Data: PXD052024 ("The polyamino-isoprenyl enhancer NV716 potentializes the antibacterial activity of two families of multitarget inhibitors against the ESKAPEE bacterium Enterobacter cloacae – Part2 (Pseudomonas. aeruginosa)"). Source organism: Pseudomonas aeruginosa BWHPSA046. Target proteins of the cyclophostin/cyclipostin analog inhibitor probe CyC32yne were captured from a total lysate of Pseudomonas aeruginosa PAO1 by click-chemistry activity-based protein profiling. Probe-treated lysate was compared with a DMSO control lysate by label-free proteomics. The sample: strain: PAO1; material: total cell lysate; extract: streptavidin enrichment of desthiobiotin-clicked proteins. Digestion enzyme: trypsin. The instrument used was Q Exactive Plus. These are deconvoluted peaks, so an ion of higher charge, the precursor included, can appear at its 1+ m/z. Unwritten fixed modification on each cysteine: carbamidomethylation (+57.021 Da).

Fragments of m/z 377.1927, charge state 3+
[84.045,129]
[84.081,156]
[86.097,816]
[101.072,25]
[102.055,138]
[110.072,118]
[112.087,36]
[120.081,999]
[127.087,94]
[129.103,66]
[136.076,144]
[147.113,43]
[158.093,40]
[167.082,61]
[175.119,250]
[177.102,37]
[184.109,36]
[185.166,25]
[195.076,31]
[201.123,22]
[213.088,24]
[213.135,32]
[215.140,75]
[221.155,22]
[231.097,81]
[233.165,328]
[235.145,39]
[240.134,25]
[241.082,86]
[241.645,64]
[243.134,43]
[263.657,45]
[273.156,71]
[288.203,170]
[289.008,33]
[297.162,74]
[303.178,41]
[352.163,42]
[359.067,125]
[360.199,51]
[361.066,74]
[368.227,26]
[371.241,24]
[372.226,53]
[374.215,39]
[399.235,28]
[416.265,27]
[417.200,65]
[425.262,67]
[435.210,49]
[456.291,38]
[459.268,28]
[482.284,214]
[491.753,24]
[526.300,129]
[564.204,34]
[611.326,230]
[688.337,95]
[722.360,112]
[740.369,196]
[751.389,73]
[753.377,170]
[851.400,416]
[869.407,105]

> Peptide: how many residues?
A total of 9 residues.

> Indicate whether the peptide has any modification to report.
Negative.

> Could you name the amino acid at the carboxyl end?
Arginine (R).

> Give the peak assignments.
{"F immonium": 120.081, "L/I immonium": 86.097, "y7-H2O": 851.400, "a2": 233.165, "y1": 175.119, "y5": 611.326, "y4": 482.284, "y6": 740.369, "y2": 288.203, "E immonium": 102.055, "E-H2O immonium": 84.045, "H immonium": 110.072, "y6-H2O": 722.360, "y7": 869.407, "IE-CO internal": 215.140, "y5-H2O^2": 297.162, "y3": 425.262, "y4^2": 241.645, "y7^2": 435.210, "IE internal": 243.134, "y1-NH3": 158.093, "R-NH3 immonium": 112.087, "y3^2": 213.135, "y8^2": 491.753}

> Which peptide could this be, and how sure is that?
FIEEEGHIR 99%

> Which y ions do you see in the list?
y1, y2, y3, y4, y5, y6, y7 and y8.

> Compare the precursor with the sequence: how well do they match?
Against the calculated m/z of 377.1927, the error is -0.1 ppm.

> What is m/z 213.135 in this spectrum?
m/z 213.135 is identified as y3^2, representing the last 3 residues (HIR), charge 2+.